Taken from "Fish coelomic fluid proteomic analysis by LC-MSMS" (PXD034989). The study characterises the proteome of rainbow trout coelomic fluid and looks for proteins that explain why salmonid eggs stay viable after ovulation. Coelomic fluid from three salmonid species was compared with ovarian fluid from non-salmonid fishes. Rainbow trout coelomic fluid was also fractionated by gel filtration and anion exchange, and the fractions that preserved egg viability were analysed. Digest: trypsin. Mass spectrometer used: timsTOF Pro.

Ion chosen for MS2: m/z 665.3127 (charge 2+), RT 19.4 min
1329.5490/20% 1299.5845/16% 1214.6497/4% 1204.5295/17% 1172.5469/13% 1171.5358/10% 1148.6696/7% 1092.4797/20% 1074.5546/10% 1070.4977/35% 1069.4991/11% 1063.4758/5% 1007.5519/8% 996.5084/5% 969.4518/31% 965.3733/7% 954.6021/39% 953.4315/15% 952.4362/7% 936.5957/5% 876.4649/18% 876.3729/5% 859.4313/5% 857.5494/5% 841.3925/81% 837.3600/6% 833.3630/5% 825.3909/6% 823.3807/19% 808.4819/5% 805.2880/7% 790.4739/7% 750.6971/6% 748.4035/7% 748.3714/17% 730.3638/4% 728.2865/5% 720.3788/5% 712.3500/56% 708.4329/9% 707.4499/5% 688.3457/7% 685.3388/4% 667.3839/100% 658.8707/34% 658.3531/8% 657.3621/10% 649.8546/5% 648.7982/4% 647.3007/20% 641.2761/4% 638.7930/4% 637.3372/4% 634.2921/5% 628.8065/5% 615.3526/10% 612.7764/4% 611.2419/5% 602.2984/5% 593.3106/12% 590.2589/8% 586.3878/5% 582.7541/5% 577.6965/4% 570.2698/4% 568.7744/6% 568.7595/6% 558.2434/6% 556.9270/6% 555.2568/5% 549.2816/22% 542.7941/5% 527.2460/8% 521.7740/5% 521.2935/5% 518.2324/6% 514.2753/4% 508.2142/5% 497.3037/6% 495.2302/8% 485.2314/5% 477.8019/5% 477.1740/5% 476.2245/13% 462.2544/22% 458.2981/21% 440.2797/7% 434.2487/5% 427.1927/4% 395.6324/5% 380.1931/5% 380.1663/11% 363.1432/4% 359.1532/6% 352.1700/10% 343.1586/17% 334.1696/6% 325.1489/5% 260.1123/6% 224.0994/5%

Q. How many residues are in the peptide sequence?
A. The peptide has 12 residues.

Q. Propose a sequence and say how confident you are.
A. ASTTQEYSDLSK
Probability: 99%

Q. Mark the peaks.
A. b4-18 at 343.1586, int(TQE) at 359.1532, y4 at 462.2544, y8-18(2+) at 476.2245, y8(2+) at 485.2314, y5 at 549.2816, y6 at 712.3500, y7-18 at 823.3807, y7 at 841.3925, y8 at 969.4518, y9 at 1070.4977, y10 at 1171.5358, y10 M+1 at 1172.5469

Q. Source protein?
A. Periostin, osteoblast specific factor a (POSTN, A0A8C7SFS4, Oncorhynchus mykiss), residues 110 to 121 (shared; other genes: 2).

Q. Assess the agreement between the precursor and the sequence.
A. We calculate m/z 665.3121, so the error is +0.9 ppm.

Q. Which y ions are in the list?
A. y4, y5, y6, y7, y8, y9 and y10.